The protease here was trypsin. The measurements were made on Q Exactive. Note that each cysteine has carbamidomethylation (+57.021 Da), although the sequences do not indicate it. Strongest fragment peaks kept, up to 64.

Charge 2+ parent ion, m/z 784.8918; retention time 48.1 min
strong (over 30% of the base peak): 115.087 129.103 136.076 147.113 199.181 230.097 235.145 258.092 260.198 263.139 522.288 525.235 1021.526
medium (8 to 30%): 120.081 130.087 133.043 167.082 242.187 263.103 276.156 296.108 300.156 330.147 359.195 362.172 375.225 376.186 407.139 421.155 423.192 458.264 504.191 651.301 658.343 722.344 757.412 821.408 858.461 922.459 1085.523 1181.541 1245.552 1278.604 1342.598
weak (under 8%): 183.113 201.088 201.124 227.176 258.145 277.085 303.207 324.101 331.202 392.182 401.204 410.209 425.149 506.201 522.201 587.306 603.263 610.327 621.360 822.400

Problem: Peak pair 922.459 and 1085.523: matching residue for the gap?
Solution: The distance between the peaks is 163.064, which fits the residue mass of tyrosine (Y), 163.063.

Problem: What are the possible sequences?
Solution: ILPCYTVAEVM[Oxidation]EK
ID confidence: 99%

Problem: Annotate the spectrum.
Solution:
147.11 → y1+
276.16 → y2+
423.19 → y3+
651.30 → y5+
722.34 → y6+
821.41 → y7+
922.46 → y8+
1085.52 → y9+
1245.55 → y10+
1342.60 → y11+
227.18 → b2+
129.10 → y1-H2O+
130.09 → y1-NH3+
258.15 → y2-H2O+
359.20 → y3-CH4SO+
458.26 → y4-CH4SO+
587.31 → y5-CH4SO+
658.34 → y6-CH4SO+
757.41 → y7-CH4SO+
858.46 → y8-CH4SO+
1021.53 → y9-CH4SO+
1278.60 → y11-CH4SO+
199.18 → a2+
300.16 → int. VAE
401.20 → int. TVAE
407.14 → int. CYT-H2O
421.16 → int. PCY
425.15 → int. CYT
522.20 → int. PCYT
133.04 → imm C(cam)
136.08 → imm Y

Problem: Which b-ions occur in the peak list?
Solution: b2.

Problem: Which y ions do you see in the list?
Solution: y1, y2, y3, y5, y6, y7, y8, y9, y10 and y11.

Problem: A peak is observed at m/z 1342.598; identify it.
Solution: The peak at m/z 1342.598 is y11+: the last 11 residues (PCYTVAEVMEK), charge 1+.